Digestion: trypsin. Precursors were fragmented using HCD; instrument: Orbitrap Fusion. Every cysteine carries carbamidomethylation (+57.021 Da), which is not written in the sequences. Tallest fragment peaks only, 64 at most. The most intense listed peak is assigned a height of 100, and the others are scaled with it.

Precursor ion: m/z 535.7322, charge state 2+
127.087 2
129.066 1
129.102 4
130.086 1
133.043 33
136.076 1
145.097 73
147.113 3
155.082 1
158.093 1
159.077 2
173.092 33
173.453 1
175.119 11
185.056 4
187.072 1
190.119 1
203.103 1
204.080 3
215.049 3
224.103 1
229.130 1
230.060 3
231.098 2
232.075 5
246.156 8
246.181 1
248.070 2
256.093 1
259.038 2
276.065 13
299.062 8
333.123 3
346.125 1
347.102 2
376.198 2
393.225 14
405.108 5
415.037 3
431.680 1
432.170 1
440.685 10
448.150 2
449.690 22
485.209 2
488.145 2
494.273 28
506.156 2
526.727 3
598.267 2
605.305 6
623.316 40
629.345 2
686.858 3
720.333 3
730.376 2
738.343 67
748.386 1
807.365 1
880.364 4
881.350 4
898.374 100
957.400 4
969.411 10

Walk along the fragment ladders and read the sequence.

The precursor sits at m/z 535.7322 with charge 2+, so the neutral mass is 1069.450 Da.

The y series is read from the C-terminus and starts from water plus a proton (19.018):
y1 175.119: +156.101 = R
y2 246.156: +71.037 = A
y3 393.225: +147.069 = F
y4 494.273: +101.048 = T
y5 623.316: +129.043 = E
y6 738.343: +115.027 = D
y7 898.374: +160.031 = C(+57.02)
y8 969.411: +71.037 = A
From the last y ion up to MH+: 101.05 = T

b ladder, read from the N-terminal end, beginning with a proton (1.007):
b2 173.092: +172.085 = a gap that fits A + T (order open)
b3 333.123: +160.031 = C(+57.02)
b4 448.150: +115.027 = D

The assignment is TACDETFAR, and calculation gives its mass as 1069.450 Da.

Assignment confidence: 99%
Interpreted peaks: [(898.374, "y7+"), (145.097, "a2+"), (738.343, "y6+"), (623.316, "y5+"), (133.043, "C(cam) immonium"), (173.092, "b2+"), (494.273, "y4+"), (449.690, "y7++"), (393.225, "y3+"), (276.065, "internal CD"), (175.119, "y1+"), (969.411, "y8+"), (440.685, "y7-H2O++"), (246.156, "y2+"), (605.305, "y5-H2O+"), (405.108, "internal CDE"), (232.075, "internal AC"), (881.350, "y7-NH3+"), (880.364, "y7-H2O+"), (333.123, "b3+"), (720.333, "y6-H2O+"), (526.727, "precursor-H2O++"), (204.080, "internal AC-CO"), (506.156, "internal CDET"), (347.102, "internal ACD"), (485.209, "y8++"), (248.070, "internal CD-CO"), (231.098, "internal ET"), (448.150, "b4+"), (376.198, "y3-NH3+"), (229.130, "y2-NH3+"), (155.082, "b2-H2O+"), (158.093, "y1-NH3+"), (203.103, "internal ET-CO"), (346.125, "internal DET")]